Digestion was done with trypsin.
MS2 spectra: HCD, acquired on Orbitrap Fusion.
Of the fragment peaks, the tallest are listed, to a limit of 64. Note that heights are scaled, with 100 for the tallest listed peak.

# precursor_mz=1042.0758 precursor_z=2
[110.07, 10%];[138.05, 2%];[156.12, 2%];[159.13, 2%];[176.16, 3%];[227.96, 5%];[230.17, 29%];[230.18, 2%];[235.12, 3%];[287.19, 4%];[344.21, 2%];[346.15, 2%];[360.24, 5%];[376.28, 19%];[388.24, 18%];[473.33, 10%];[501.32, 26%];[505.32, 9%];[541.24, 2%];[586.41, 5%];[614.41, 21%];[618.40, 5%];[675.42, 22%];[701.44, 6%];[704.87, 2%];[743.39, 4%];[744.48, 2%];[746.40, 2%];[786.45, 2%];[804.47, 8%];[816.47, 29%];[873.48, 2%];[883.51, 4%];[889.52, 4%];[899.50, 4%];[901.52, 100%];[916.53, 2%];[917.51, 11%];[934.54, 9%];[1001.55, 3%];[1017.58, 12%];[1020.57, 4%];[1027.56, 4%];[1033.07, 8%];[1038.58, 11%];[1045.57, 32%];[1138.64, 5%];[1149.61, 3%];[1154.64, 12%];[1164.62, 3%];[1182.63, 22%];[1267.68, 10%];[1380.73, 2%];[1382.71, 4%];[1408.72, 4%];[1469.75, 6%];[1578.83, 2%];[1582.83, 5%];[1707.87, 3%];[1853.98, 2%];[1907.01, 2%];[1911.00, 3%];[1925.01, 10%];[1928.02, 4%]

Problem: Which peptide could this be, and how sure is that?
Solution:
1) (+229.16)-GTIISDTQHPEGLEK(+229.16) [confident, 99%]

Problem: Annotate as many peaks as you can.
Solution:
| m/z | ion |
|---|---|
| 376.28 | y1 |
| 505.32 | y2 |
| 618.40 | y3 |
| 675.42 | y4 |
| 804.47 | y5 |
| 901.52 | y6 |
| 1038.58 | y7 |
| 1267.68 | y9 |
| 1382.71 | y10 |
| 1469.75 | y11 |
| 1582.83 | y12 |
| 287.19 | b1 |
| 388.24 | b2 |
| 501.32 | b3 |
| 614.41 | b4 |
| 701.44 | b5 |
| 816.47 | b6 |
| 917.51 | b7 |
| 1045.57 | b8 |
| 1182.63 | b9 |
| 1408.72 | b11 |
| 704.87 | b11²⁺ |
| 1578.83 | b13 |
| 1707.87 | b14 |
| 786.45 | y5-H2O |
| 883.51 | y6-H2O |
| 1020.57 | y7-H2O |
| 1149.61 | y8-NH3 |
| 899.50 | b7-H2O |
| 1027.56 | b8-H2O |
| 1164.62 | b9-H2O |
| 360.24 | a2 |
| 473.33 | a3 |
| 586.41 | a4 |
| 889.52 | a7 |
| 1017.58 | a8 |
| 1154.64 | a9 |
| 1380.73 | a11 |
| 1033.07 | precursor-H2O²⁺ |
| 235.12 | internal HP |
| 110.07 | imm(H) |
| 230.17 | whole tag |

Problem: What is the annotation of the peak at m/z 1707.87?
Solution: For m/z 1707.87, the assignment is b14: the first 14 residues (GTIISDTQHPEGLE), charge 1+.